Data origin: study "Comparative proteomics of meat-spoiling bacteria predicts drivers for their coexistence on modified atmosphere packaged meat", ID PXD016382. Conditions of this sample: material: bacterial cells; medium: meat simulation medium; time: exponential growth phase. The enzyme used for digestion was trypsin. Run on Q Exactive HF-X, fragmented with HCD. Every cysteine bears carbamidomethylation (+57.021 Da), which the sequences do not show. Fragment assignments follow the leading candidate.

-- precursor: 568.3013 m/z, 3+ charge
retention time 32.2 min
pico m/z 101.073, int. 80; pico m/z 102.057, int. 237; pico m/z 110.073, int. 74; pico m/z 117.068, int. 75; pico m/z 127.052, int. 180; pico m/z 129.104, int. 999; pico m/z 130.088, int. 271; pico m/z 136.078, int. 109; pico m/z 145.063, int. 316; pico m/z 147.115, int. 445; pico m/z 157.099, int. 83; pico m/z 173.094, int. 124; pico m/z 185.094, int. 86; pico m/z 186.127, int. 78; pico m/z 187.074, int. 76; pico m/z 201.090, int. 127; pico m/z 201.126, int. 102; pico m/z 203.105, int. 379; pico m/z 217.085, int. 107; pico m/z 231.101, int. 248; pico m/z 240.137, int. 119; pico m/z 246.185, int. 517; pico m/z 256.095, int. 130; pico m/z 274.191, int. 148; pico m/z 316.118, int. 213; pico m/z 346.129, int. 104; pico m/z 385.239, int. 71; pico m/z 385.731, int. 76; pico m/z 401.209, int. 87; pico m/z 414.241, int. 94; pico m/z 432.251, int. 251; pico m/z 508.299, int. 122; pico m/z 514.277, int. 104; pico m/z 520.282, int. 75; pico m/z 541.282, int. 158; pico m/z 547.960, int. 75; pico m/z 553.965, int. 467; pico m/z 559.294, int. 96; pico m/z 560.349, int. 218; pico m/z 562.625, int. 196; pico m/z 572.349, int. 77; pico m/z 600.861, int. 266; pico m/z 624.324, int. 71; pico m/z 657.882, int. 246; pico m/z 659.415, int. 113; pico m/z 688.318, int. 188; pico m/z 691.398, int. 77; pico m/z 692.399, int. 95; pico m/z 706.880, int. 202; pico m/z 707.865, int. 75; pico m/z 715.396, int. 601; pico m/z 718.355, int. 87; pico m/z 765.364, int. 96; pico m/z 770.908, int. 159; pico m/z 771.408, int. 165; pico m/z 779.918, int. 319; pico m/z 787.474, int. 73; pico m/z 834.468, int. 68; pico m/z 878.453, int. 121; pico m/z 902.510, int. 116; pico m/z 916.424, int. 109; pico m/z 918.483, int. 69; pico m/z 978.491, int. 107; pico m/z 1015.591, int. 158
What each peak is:
y1 +K	147.115
y2 +V	246.185
y4 +GE	432.251
y5 +K	560.349
y6 +V	659.415
y7 +Q	787.474
y8 +D	902.510
y9 +L	1015.591
y9 2+	508.299
y10 2+ +K	572.349
y11 2+ +G	600.861
y12 2+ +N	657.882
y13 2+ +D	715.396
y14 2+ +E	779.918
y14 3+	520.282
b1 +(carb)-T	145.063
y1-H2O	129.104
y1-NH3	130.088
y4-H2O	414.241
y7-H2O 2+	385.239
y7-NH3 2+	385.731
y13-NH3 2+	706.880
y14-H2O 2+	770.908
y14-NH3 2+	771.408
b2-H2O	256.095
a1	117.068
precursor-NH3 3+	562.625
internal GK	186.127
internal GE	187.074
imm(Q)	101.073
imm(E)	102.057
Interpretation: (carb)-TEDNGKLDQVKGEVK
Probability correct: 0.90
PTMs: carbamylation on the N-terminus | Molecular formula: C70H119N21O28 | Monoisotopic mass: 1701.8533 Da | Matched intensity: 61% | Bond coverage: 13 of 14 | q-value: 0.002 | Protein's organism: Carnobacterium divergens | Precursor neutral mass: 1701.882 Da | Stretches of unproven order: G12-E13